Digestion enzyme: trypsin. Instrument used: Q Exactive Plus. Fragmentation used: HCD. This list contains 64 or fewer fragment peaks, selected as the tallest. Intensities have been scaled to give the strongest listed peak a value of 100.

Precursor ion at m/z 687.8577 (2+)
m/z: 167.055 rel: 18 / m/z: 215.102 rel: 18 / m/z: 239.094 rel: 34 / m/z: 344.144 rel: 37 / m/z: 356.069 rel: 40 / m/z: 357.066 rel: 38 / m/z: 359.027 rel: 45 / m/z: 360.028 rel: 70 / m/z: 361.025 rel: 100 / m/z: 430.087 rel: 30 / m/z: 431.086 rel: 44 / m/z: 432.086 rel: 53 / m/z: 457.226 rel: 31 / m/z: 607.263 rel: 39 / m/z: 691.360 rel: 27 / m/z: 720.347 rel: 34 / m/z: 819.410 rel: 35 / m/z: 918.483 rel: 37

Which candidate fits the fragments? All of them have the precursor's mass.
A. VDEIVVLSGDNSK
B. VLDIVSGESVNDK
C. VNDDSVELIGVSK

A - VDEIVVLSGDNSK. The matched b and y ions number 7 for A, 0 for B and 0 for C.

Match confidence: 0.99
Annotation: y(6) 607.263, y(7) 720.347, y(8) 819.410, y(9) 918.483, b(2) 215.102, b(3) 344.144, b(4) 457.226